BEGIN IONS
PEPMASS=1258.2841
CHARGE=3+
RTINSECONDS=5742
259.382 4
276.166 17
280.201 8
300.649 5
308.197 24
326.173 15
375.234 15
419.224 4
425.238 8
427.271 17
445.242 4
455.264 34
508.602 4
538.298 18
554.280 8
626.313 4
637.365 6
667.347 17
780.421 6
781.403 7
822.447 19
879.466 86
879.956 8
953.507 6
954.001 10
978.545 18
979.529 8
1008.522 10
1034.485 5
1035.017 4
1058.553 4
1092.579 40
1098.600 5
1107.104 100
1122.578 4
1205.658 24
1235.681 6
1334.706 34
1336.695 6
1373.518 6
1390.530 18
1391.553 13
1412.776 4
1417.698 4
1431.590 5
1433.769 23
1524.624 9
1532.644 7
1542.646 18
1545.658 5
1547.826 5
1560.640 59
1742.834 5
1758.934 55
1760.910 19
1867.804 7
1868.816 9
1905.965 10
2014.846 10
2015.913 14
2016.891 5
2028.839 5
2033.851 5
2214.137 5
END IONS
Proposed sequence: GLPNGGGGGGGSGSSSSSAEPPLFPDIVELNVGGQVYVTR
Assignment confidence: 0.90
Competing matches: none
Mods: none | Formula: C162H254N46O58 | Theoretical neutral mass: 3771.8340 Da | Precursor error: -0.9 ppm | Explained intensity: 71% | Bond coverage: 15 of 39 | Protein match: BTB/POZ domain-containing protein KCTD12 (KCTD12, Q96CX2) | Residues: 9-48 | Protein's organism: Homo sapiens | Stretches of unproven order: G1-A19, P21-L23, P25-I27, G34-Q35, T39-R40
Peaks accounted for: y2 = 276.166, int PPL = 308.197, int PDI = 326.173, y3 = 375.234, int PDIV = 425.238, int PPLF = 455.264, y4 = 538.298, int PDIVE = 554.280, y5 = 637.365, int PPLFPD = 667.347, y7 = 822.447, y8 = 879.466, y17(2+) = 953.507, y17(2+) iso1 = 954.001, y9 = 978.545, y10 = 1092.579, y20-NH3(2+) = 1098.600, y20(2+) = 1107.104, y11 = 1205.658, y12 = 1334.706, b19 = 1431.590, y13 = 1433.769, a20 = 1532.644, b20-H2O = 1542.646, b20 = 1560.640, y16 = 1758.934

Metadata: The sample was prepared from Homo sapiens. The enzyme used for digestion was trypsin. Peptides were fragmented with HCD and the spectra were recorded on Q Exactive HF-X.